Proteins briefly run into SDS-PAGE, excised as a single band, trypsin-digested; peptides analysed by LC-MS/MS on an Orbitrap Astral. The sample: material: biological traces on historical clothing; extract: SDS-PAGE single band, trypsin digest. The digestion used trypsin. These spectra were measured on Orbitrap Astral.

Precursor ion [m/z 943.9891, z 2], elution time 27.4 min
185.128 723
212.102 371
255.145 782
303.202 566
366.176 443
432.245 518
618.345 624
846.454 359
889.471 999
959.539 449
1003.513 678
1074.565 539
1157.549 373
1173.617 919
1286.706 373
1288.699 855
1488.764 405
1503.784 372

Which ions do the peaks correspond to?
[(303.202, "y3+"), (432.245, "y4+"), (618.345, "y6+"), (846.454, "y8+"), (959.539, "y9+"), (1074.565, "y10+"), (1288.699, "y12+"), (1503.784, "y14+"), (212.102, "b3+"), (366.176, "b5-H2O+")]

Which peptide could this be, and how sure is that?
GPGATSQTLDLDISVEGVK
Est. probability: 99%
Other contenders: nothing close
Looks chimeric with: AILTSDLGLNPSSAGTTIR (2+, m/z 944.01): b2+ 185.128, y9+ 889.471, y10+ 1003.513, y12+ 1173.617, y13+ 1286.706, y15+ 1488.764